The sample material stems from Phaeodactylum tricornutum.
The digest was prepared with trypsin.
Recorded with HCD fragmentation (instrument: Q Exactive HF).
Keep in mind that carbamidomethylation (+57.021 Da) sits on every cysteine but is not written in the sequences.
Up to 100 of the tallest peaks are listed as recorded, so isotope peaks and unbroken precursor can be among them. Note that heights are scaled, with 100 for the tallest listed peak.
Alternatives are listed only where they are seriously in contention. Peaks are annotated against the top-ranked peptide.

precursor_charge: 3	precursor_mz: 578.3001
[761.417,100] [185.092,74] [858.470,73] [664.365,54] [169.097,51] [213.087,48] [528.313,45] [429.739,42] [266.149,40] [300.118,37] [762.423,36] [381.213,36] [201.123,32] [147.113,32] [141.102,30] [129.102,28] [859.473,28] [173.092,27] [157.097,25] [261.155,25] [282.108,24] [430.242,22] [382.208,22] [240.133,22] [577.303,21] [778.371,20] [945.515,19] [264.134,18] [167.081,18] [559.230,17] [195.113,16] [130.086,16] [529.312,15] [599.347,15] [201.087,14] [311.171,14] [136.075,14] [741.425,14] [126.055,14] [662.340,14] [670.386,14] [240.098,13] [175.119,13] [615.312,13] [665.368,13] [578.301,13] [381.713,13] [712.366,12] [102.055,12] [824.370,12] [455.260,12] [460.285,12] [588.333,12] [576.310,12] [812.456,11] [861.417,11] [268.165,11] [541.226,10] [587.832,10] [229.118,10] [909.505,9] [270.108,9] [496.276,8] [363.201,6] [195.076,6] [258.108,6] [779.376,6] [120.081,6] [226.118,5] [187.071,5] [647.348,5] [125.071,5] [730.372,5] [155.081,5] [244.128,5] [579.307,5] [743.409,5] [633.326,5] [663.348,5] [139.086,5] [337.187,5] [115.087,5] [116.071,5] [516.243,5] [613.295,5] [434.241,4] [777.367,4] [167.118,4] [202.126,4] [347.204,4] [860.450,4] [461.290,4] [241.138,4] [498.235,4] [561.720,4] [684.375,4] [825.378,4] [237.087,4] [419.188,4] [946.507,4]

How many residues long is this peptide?
19 residues in total.

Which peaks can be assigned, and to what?
102.055 (E immonium) | 129.102 (y1-H2O+) | 130.086 (y1-NH3+) | 147.113 (y1+) | 173.092 (a2+) | 201.087 (b2+) | 240.098 (b3-H2O+) | 240.133 (internal-APA) | 241.138 (internal-APA 13C) | 244.128 (y2-NH3+) | 258.108 (b3+) | 261.155 (y2+) | 266.149 (internal-APP) | 268.165 (internal-PAV) | 311.171 (internal-APAA) | 337.187 (internal-APPA) | 363.201 (internal-PPAP) | 382.208 (internal-PAVN) | 434.241 (internal-PPAPA) | 455.260 (y10++) | 528.313 (y5+) | 529.312 (y5+ 13C) | 541.226 (b6-H2O+) | 559.230 (b6+) | 578.301 (prec+++) | 587.832 (y13++) | 588.333 (y13++ 13C) | 599.347 (y6+) | 670.386 (y7+) | 741.425 (y8+) | 812.456 (y9+) | 824.370 (b9+) | 825.378 (b9+ 13C) | 909.505 (y10+)

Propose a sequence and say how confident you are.
AEGETAPPAPAAAAPAVNK, probability 99%

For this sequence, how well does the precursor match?
Computed m/z 578.3003, giving -0.4 ppm error.